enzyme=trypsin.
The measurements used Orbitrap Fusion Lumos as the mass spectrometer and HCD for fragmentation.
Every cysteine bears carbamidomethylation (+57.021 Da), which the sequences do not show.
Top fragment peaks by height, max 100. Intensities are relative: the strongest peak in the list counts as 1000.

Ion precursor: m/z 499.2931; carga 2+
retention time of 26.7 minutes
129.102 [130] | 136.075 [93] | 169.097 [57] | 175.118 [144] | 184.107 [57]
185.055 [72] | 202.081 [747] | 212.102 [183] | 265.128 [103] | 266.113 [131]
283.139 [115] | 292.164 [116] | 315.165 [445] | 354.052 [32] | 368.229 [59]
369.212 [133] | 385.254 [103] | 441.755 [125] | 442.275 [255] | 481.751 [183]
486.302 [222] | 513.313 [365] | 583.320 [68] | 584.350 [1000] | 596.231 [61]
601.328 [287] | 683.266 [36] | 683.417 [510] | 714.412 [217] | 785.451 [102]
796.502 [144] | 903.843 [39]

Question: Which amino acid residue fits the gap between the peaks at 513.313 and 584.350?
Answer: The gap is 71.037, which matches alanine (A), residue mass 71.037.

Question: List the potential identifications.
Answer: SNLVAAGPIR (confidence 99%)

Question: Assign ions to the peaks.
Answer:
  175.12 y1 +R
  385.25 y3 +PI
  442.28 y4 +G
  513.31 y5 +A
  584.35 y6 +A
  683.42 y7 +V
  796.50 y8 +L
  202.08 b2 +SN
  315.17 b3 +L
  368.23 y3-NH3
  185.06 b2-NH3
Probable second peptide in the scan: NPAIDTPLR [z=2] - b2 212.10, b3 283.14, y4 486.30, y5 601.33, y6 714.41, y7 785.45